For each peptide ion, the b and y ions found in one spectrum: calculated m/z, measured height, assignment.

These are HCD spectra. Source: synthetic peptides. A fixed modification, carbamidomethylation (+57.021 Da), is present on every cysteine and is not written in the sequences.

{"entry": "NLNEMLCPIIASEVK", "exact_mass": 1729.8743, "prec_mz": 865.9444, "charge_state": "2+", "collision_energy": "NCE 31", "msms": [[147.113, 150, "y1"], [228.134, 520, "b2"], [246.181, 100, "y2"], [342.177, 180, "b3"], [375.224, 40, "y3"], [462.256, 220, "y4"], [471.220, 330, "b4"], [508.776, 60, "y9++"], [533.293, 390, "y5"], [602.260, 120, "b5"], [646.377, 220, "y6"], [715.344, 100, "b6"], [759.461, 20, "y7"], [856.514, 930, "y8"], [875.375, 50, "b7"], [1016.544, 1000, "y9"], [1129.629, 690, "y10"], [1260.669, 420, "y11"], [1389.712, 240, "y12"], [1503.755, 210, "y13"]]}

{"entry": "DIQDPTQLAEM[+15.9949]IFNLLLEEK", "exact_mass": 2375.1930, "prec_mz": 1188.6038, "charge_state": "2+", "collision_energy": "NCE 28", "msms": [[276.155, 500, "y2"], [357.177, 167, "b3"], [405.198, 500, "y3"], [472.204, 333, "b4"], [518.282, 833, "y4"], [631.366, 667, "y5"], [744.450, 333, "y6"], [798.363, 333, "b7"], [858.493, 333, "y7"], [911.447, 667, "b8"], [953.006, 1000, "y16++"], [982.484, 167, "b9"], [1005.562, 667, "y8"], [1010.519, 333, "y17++"], [1074.548, 333, "y18++"], [1118.646, 333, "y9"], [1394.724, 333, "y11"], [1465.761, 667, "y12"], [1578.845, 333, "y13"]]}

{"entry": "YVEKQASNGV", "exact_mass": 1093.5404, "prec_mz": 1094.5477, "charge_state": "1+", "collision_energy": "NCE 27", "msms": [[263.139, 170, "b2"], [392.182, 290, "b3"], [520.277, 280, "b4"], [575.278, 400, "y6"], [648.335, 990, "b5"], [703.373, 630, "y7"], [719.372, 1000, "b6"], [806.404, 460, "b7"], [832.416, 490, "y8"], [920.447, 480, "b8"], [931.484, 50, "y9"], [977.469, 230, "b9"]]}